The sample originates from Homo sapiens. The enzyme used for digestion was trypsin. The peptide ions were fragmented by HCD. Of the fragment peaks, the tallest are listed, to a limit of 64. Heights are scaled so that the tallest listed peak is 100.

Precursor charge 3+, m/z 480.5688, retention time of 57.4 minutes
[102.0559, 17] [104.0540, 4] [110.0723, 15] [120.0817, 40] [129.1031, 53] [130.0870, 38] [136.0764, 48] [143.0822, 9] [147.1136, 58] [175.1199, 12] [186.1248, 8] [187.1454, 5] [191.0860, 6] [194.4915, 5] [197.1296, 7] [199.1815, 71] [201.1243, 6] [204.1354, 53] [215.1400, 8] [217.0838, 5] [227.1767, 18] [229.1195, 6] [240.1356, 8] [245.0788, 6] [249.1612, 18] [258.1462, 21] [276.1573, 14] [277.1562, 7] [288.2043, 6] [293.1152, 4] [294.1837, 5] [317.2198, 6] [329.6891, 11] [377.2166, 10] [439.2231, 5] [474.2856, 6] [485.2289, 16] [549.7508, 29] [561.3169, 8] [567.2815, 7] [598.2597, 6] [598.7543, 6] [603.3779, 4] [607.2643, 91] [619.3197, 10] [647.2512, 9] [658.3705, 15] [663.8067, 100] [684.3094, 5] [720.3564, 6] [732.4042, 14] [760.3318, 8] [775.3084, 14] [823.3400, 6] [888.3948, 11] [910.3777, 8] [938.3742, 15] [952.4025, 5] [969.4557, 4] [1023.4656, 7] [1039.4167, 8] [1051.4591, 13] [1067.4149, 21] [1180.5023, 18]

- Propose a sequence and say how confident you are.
  ILN(deam)EMRDQYEK (prob. 0.99)

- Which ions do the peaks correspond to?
  663.81: y_10++
607.26: y_9++
199.18: a_2
147.11: y_1
129.10: y_1-H2O
136.08: imm. Y
130.09: y_1-NH3
549.75: y_8++
258.15: y_2-H2O
227.18: b_2
102.06: imm. E
485.23: y_7++
276.16: y_2
567.28: y_4
229.12: internal LN(deam)
245.08: internal N(deam)E
201.12: internal LN(deam)-CO
598.75: y_9-NH3++
598.26: y_9-H2O++
217.08: internal N(deam)E-CO
439.22: y_3
104.05: imm. M
293.12: internal YE
969.46: y_7

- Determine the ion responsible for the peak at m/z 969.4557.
  m/z 969.4557 is identified as y_7, representing the last 7 residues (MRDQYEK), charge 1+.